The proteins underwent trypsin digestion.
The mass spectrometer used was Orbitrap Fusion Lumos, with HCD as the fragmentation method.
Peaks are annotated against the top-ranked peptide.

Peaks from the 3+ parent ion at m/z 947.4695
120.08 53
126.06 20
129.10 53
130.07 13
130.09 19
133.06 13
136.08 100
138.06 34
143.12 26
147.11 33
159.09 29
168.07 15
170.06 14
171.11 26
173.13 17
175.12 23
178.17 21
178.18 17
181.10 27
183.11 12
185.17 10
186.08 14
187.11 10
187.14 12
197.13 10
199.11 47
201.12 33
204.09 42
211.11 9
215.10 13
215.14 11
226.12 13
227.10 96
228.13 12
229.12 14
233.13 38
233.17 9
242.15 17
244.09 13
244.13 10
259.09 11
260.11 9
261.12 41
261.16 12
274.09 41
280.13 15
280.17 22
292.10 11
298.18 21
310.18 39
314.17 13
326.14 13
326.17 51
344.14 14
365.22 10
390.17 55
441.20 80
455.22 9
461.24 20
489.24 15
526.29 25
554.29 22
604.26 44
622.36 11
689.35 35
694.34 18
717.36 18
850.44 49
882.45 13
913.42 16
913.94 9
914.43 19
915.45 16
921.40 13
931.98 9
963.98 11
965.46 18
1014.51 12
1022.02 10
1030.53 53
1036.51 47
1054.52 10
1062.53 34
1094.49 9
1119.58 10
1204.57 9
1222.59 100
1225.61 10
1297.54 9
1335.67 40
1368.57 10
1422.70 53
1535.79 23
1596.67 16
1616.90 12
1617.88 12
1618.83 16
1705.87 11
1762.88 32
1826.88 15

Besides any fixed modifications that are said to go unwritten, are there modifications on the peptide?
The answer is yes: oxidation on M12.

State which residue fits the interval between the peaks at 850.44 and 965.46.
That is a gap of 115.02, so it matches aspartate (D) (residue mass 115.03).

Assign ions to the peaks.
147.11 -> y1, 310.18 -> y2, 694.34 -> y6, 850.44 -> y7, 965.46 -> y8, 1036.51 -> y9, 1222.59 -> y10, 1335.67 -> y11, 1422.70 -> y12, 1535.79 -> y13, 1826.88 -> y16, 913.94 -> y16 2+, 1062.53 -> y19 2+, 261.12 -> b2, 390.17 -> b3, 489.24 -> b4, 604.26 -> b5, 915.45 -> b8, 1014.51 -> b9, 129.10 -> y1-H2O, 130.09 -> y1-NH3, 211.11 -> y3-H2O 2+, 1204.57 -> y10-H2O, 1618.83 -> y14-CH4SO, 1705.87 -> y15-CH4SO, 1762.88 -> y16-CH4SO, 1030.53 -> y19-CH4SO 2+, 233.13 -> a2, 461.24 -> a4, 226.12 -> int(VGS-H2O), 244.13 -> int(VGS), 280.17 -> int(PTV-H2O), 298.18 -> int(PTV), 326.14 -> int(EVD-H2O), 326.17 -> int(PEV), 344.14 -> int(EVD), 441.20 -> int(PEVD), 554.29 -> int(PEVDL), 136.08 -> immonium Y, 159.09 -> immonium W, 914.43 -> y16 2+ iso1

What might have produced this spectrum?
1. YPEVDLPTVGSM[+15.9949]LSIWADRPSAEYK (confidence 0.99)

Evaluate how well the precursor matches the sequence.
Calculated m/z 947.4652 implies an error of +4.5 ppm.